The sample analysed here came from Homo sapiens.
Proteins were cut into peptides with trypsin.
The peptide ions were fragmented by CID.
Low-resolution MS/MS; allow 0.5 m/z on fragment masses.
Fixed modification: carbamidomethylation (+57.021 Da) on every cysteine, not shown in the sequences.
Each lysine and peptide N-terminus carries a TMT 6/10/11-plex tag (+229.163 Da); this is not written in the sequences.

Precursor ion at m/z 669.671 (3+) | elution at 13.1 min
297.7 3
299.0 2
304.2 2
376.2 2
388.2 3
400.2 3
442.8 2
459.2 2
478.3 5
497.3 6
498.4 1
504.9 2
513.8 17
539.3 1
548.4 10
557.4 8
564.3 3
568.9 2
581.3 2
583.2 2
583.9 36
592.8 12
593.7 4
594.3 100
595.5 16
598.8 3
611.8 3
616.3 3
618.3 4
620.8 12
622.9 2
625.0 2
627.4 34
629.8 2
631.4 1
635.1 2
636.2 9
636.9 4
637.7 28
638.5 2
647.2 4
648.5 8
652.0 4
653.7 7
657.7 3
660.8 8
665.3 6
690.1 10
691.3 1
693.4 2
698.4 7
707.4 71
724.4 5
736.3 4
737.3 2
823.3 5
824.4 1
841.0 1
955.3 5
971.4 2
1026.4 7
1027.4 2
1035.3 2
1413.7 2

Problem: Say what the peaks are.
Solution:
- 594.3: y5
- 707.4: b13^2+
- 583.9: b10-18^2+
- 627.4: b11-18^2+
- 513.8: b8^2+
- 595.5: y5 isotope
- 592.8: b10^2+
- 548.4: b9-18^2+
- 690.1: b4
- 636.2: b11^2+
- 557.4: b9^2+
- 1026.4: b8
- 698.4: b13-18^2+
- 665.3: y6
- 497.3: y4
- 823.3: y8
- 955.3: b7
- 736.3: y7
- 647.2: y6-18
- 297.7: y5^2+
- 400.2: y3
- 1027.4: b8 isotope
- 737.3: y7 isotope
- 824.4: y8 isotope
- 691.3: b4 isotope
- 498.4: y4 isotope

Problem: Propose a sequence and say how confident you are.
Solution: SEDEPPAASASAAPPPQR (99%)